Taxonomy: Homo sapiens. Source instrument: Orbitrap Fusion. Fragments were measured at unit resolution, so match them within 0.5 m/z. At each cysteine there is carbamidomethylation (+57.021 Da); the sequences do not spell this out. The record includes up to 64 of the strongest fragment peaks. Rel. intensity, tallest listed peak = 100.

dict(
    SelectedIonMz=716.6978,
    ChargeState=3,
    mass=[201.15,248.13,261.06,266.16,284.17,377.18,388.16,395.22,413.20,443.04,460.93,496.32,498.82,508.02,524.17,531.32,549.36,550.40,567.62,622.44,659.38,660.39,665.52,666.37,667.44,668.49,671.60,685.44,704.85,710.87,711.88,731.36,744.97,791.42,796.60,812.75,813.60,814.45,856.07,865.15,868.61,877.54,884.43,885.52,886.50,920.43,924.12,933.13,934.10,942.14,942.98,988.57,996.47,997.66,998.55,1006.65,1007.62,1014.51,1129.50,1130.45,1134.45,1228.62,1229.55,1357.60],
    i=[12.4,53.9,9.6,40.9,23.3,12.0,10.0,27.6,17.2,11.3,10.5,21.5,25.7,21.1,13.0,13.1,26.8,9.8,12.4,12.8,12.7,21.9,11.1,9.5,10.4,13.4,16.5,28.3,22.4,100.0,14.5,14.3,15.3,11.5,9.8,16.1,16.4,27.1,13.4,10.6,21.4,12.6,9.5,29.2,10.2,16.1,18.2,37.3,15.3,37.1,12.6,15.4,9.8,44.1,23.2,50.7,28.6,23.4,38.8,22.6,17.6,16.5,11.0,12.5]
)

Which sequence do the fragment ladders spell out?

The neutral mass is 2147.072 Da for the 3+ precursor at m/z 716.6978.

Take water plus a proton (19.018) as the start and read the y series from the C-terminus:
y2 284.17: +265.15 = perhaps H + K/Q (order unknown)
y3 413.20: +129.03 = E
y? 549.36: +136.16 = unidentified residues
y? 685.44: +136.08 = unidentified residues
y? 814.45: +129.01 = E
y? 885.52: +71.07 = A
y? 1014.51: +128.99 = E
y? 1129.50: +114.99 = D
y? 1228.62: +99.12 = V
y? 1357.60: +128.98 = E
From the final y ion to the full peptide (MH+): 790.48 = unidentified residues

For the b series, read from the N-terminus and start from a proton (1.007):
b2 266.16: +265.15 = perhaps H + K/Q (order unknown)
b3 395.22: +129.06 = E
b4 524.17: +128.95 = E
b? 660.39: +136.22 = unidentified residues
b? 791.42: +131.03 = M
b? 920.43: +129.01 = E
b? 1134.45: +214.02 = perhaps D + V, or L/I + T (order unknown)

Reading, N- to C-terminus: [265.15 Da]EE[136.22 Da]MEVDEAE[136.08 Da][136.16 Da]E[265.15 Da] (unresolved stretches are given as masses).

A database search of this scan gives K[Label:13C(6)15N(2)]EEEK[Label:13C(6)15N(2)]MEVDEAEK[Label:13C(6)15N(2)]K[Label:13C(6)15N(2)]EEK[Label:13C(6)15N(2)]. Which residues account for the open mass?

K[Label:13C(6)15N(2)]E accounts for the 265.15 gap (calc. 265.152).
K[Label:13C(6)15N(2)] accounts for the 136.22 gap (calc. 136.109).
K[Label:13C(6)15N(2)] accounts for the 136.08 gap (calc. 136.109).
K[Label:13C(6)15N(2)] accounts for the 136.16 gap (calc. 136.109).
EK[Label:13C(6)15N(2)] accounts for the 265.15 gap (calc. 265.152).
Its calculated mass is 2147.070 Da, and the precursor gives 2147.072.

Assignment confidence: firm, 99%
Interpreted peaks:
284.17 y2
413.20 y3
549.36 y4
685.44 y5
814.45 y6
885.52 y7
1014.51 y8
508.02 y8^2
1129.50 y9
1228.62 y10
1357.60 y11
744.97 y12^2
877.54 y14^2
942.14 y15^2
1006.65 y16^2
671.60 y16^3
266.16 b2
395.22 b3
524.17 b4
660.39 b5
791.42 b6
920.43 b7
460.93 b7^2
1134.45 b9
933.13 b15^2
997.66 b16^2
531.32 y4-H2O
667.44 y5-H2O
498.82 y8-H2O^2
248.13 b2-H2O
924.12 b15-H2O^2
988.57 b16-H2O^2
377.18 b3-H2O or y9^3
868.61 b14^2 or y14-H2O^2
710.87 p-H2O^3
550.40 y4 13C
886.50 y7 13C
1130.45 y9 13C
1229.55 y10 13C